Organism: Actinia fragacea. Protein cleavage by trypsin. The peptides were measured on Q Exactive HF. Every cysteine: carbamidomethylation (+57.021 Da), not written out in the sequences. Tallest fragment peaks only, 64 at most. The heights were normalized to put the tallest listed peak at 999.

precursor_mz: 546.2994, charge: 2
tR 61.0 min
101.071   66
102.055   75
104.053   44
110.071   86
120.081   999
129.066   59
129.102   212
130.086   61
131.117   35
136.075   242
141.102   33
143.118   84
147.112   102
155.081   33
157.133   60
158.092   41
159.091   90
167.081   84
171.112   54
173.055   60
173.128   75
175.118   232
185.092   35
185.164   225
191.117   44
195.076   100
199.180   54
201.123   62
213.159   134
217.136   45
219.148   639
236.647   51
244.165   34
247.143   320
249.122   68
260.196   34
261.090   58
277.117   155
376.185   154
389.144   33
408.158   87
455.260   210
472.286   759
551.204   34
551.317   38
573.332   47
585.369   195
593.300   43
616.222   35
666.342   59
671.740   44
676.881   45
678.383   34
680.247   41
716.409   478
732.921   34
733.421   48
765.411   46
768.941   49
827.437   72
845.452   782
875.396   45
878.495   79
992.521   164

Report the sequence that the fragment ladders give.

The precursor m/z of 546.2994 at charge 2+ translates to a neutral mass of 1090.584 Da.

y series, read from the C-terminus, starting from water plus a proton (19.018):
y1 175.118: +156.100 = R
y? 472.286: +297.168 = a stretch of undetermined residues
y? 585.369: +113.083 = L/I
y? 716.409: +131.040 = M
y? 845.452: +129.043 = E
y? 992.521: +147.069 = F
Spacing between the final y ion and MH+: 99.07 = V

In the b series, reading runs from the N-terminus and begins at a proton (1.007):
b2 247.143: +246.136 = a gap (could be F + V, in either order)
b3 376.185: +129.042 = E

Sequence with mass gaps: VFEML<gap 297.168>R. Mass does not tell L from I, so L stands for either.

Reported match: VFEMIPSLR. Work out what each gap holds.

297.168 Da is PSL, whose residues add up to 297.169.
The whole peptide comes to 1090.585 Da, against 1090.584 measured.

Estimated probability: 0.99
Annotation: 102.055 [immonium E], 104.053 [immonium M], 120.081 [immonium F], 158.092 [y1-NH3], 167.081 [int. PS-H2O], 173.128 [int. SL-CO], 175.118 [y1], 185.092 [int. PS], 201.123 [int. SL], 219.148 [a2], 236.647 [y4++], 247.143 [b2], 249.122 [int. FE-CO], 261.090 [int. EM], 277.117 [int. FE], 376.185 [b3], 408.158 [int. FEM], 455.260 [y4-NH3], 472.286 [y4], 585.369 [y5], 716.409 [y6], 827.437 [y7-H2O], 845.452 [y7], 992.521 [y8]